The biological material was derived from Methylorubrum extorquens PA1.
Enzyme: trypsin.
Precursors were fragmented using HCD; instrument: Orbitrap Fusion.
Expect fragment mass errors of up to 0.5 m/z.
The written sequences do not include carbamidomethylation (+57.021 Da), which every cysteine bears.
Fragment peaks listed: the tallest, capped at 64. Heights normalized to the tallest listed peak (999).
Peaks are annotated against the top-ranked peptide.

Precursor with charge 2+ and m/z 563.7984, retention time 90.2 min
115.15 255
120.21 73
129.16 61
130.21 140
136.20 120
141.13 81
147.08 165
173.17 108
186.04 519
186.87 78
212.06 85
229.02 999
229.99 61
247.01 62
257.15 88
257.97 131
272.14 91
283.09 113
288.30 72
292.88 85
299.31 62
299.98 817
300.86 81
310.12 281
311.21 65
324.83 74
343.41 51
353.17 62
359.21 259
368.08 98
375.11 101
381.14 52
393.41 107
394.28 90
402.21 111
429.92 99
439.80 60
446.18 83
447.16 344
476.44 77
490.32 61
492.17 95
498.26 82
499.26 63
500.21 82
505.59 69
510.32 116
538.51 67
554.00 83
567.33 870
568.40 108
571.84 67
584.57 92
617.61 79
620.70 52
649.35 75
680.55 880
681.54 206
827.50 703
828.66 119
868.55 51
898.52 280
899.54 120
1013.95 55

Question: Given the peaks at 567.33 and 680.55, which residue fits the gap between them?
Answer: The spacing of 113.22 matches leucine or isoleucine (L/I), whose residue mass is 113.08.

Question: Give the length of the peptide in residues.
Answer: 10 amino acid residues.

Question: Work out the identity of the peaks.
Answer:
147.08 → y(1)
310.12 → y(2)
510.32 → y(4)
567.33 → y(5)
680.55 → y(6)
827.50 → y(7)
898.52 → y(8)
115.15 → b(1)
229.02 → b(2)
299.98 → b(3)
447.16 → b(4)
129.16 → y(1)-H2O
212.06 → b(2)-NH3
283.09 → b(3)-NH3
272.14 → a(3)
120.21 → imm. F
136.20 → imm. Y
568.40 → y(5) 13C
681.54 → y(6) 13C
828.66 → y(7) 13C
899.54 → y(8) 13C

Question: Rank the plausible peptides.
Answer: [+43.0058]-ANAFLGSLYK
Confidence: probable, 85%
Lower-ranked matches: anything else, outside chance, 15%

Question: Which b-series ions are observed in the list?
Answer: b1, b2, b3 and b4.

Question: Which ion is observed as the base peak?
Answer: Ion b(2) is the peak at m/z 229.02: the first 2 residues (AN), charge 1+.

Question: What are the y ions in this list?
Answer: y1, y2, y4, y5, y6, y7 and y8.

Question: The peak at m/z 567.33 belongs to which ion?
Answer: Ion: y(5). m/z: 567.33. Corresponds to the last 5 residues (GSLYK), charge 1+.